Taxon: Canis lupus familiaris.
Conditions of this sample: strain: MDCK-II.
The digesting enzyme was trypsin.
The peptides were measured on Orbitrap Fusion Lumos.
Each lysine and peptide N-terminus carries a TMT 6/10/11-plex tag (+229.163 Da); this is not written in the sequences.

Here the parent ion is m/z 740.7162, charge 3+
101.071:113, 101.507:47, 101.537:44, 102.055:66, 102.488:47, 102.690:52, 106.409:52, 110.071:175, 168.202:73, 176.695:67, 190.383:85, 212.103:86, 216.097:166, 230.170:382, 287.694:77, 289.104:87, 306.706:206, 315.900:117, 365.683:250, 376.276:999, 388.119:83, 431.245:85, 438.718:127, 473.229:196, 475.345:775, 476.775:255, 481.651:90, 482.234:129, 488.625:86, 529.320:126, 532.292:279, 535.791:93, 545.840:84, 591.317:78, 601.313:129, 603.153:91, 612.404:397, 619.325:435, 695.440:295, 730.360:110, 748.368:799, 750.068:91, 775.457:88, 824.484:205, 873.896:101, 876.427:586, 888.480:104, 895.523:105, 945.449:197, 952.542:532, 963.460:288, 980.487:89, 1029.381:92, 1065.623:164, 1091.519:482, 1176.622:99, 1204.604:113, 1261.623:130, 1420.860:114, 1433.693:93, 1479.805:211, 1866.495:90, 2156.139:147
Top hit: SNTSEQSQLGAEM[Oxidation]HVK, 0.99
Chemical formula: C86[13C]8H156N24[15N]2O33S | Precursor mass error: +0.4 ppm | Bond coverage: 13 of 15 | Order not fixed by the main ion series: S1-N2, E12-M13
Assigned peaks: imm Q 101.071, imm E 102.055, imm H 110.071, internal NT 216.097, cleaved tag 230.170, y3++ 306.706, y1+ 376.276, b2+ 431.245, y2+ 475.345, b3+ 532.292, b4-H2O+ 601.313, y3+ 612.404, b4+ 619.325, y4-CH4SO+ 695.440, b5-H2O+ 730.360, b5+ 748.368, y5-CH4SO+ 824.484, b6+ 876.427, y5+ 888.480, y6-CH4SO+ 895.523, b7-H2O+ 945.449, y7-CH4SO+ 952.542, b7+ 963.460, y8-CH4SO+ 1065.623, b8+ 1091.519, b9+ 1204.604, b10+ 1261.623